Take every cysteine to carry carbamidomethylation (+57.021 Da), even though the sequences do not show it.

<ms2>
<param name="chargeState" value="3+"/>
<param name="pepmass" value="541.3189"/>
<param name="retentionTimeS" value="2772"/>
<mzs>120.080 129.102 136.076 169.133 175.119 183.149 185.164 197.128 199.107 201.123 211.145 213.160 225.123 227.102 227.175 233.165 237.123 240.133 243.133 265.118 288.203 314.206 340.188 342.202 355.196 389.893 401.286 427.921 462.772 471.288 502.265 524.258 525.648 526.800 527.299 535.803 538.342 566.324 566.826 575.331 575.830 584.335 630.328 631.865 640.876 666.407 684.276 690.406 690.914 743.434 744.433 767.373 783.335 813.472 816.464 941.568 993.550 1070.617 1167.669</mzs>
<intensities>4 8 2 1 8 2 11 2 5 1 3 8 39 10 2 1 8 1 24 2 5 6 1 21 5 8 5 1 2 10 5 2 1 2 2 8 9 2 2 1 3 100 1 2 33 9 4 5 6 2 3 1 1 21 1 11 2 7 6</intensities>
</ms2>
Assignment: [Acetyl]-SLVLPEKFQHILR (confidence 99%)
Elemental formula: C76H124N20O19
Backbone bonds with an ion: 11 of 12
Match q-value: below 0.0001
Protein: Small ribosomal subunit protein uS13 (NEZAVI_LOCUS52, A0A9P0E1R1)
Protein positions: 2-14
Precursor neutral mass: 1620.935 Da
Matched peaks:
  120.080 imm. F
  175.119 y1
  183.149 int. LP-28
  185.164 int. LV-28
  199.107 int. PE-28
  211.145 int. LP
  213.160 int. LV
  225.123 b2-18
  227.102 int. PE
  227.175 int. IL
  243.133 b2
  288.203 y2
  314.206 a3
  340.188 int. LPE
  342.202 b3
  355.196 int. PEK
  401.286 y3
  462.772 y7-17^2
  471.288 y7^2
  502.265 int. PEKF
  526.800 y8-18^2
  527.299 y8-17^2
  535.803 y8^2
  538.342 y4
  575.331 y9-18^2
  584.335 y9^2
  630.328 int. PEKFQ
  631.865 y10-18^2
  640.876 y10^2
  666.407 y5
  690.406 y11^2
  690.914 y11^2 isotope
  813.472 y6
  941.568 y7
  1070.617 y8
  1167.669 y9

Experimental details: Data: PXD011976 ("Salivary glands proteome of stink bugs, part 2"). The sample is from Nezara viridula. Peptides were generated by digestion with trypsin. Spectrometer: Q Exactive Plus.